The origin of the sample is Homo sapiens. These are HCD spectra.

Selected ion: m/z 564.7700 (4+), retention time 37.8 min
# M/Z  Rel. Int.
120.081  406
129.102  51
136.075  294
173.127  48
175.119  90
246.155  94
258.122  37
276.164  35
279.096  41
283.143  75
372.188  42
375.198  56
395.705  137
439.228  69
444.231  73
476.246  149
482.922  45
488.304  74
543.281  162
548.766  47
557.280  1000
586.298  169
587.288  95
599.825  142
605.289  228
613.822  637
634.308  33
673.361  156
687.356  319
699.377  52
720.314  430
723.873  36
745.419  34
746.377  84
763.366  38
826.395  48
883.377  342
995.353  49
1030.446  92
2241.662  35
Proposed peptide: RRPEHGGPPELFYDETEAR
Est. probability: 90%
Other contenders: none
Modified residues: none; Formula: C98H146N30O32; Monoisotopic mass: 2255.0719 Da; Intensity explained: 74%; Bonds covered: 11 of 18; Source protein: 18S rRNA (guanine-N(7))-methyltransferase (BUD23, O43709); Location: 6-24; Organism: Homo sapiens; Residues the ladder does not order: R1-G7, P9-E10
Labelled peaks:
mz,ion
120.081,immonium F
136.075,immonium Y
175.119,y1
246.155,y2
279.096,int. YD
375.198,y3
395.705,b7 2+
444.231,b8 2+
476.246,y4
548.766,b10-NH3 2+
557.280,b10 2+
605.289,y5
613.822,b11 2+
687.356,b12 2+
720.314,y6
826.395,b14 2+
883.377,y7
1030.446,y8